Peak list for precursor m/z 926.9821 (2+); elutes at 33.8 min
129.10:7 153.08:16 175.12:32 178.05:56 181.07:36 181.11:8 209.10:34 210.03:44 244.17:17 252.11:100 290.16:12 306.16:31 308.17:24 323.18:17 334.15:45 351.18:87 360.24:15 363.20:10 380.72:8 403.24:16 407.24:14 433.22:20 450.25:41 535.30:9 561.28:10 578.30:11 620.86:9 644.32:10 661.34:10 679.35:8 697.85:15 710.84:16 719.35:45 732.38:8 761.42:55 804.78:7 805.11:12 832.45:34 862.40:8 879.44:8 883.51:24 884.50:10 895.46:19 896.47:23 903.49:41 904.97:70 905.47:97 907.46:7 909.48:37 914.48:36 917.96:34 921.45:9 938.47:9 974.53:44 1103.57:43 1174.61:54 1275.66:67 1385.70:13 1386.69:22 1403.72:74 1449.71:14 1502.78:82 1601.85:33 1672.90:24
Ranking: {"(+43.01)-HAVVQTAEAAAPTSLSTR": "90%"}
Formula: C77H129N25O28
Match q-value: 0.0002
Protein match: Uncharacterized protein (NITINOP_2097, A0A0S4KUT4)
Organism: Candidatus Nitrospira
Neutral mass: 1851.950 Da
Stretches of unproven order: P12-L15, S16-T17
Fragment annotation: 175.12 (y1+), 363.20 (y3+), 761.42 (y7+), 832.45 (y8+), 903.49 (y9+), 974.53 (y10+), 1103.57 (y11+), 1174.61 (y12+), 1275.66 (y13+), 1403.72 (y14+), 1502.78 (y15+), 1601.85 (y16+), 1672.90 (y17+), 181.07 (b1+), 252.11 (b2+), 351.18 (b3+), 450.25 (b4+), 578.30 (b5+), 679.35 (b6+), 879.44 (b8+), 1385.70 (y14-H2O+), 1386.69 (y14-NH3+), 561.28 (b5-NH3+), 661.34 (b6-H2O+), 732.38 (b7-H2O+), 862.40 (b8-NH3+), 153.08 (a1+), 323.18 (a3+)

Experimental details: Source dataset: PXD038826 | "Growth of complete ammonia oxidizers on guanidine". The sample was obtained from Candidatus Nitrospira inopinata. Proteins were proteolysed with trypsin. The peptide ions were fragmented by HCD; the mass spectrometer was Q Exactive HF.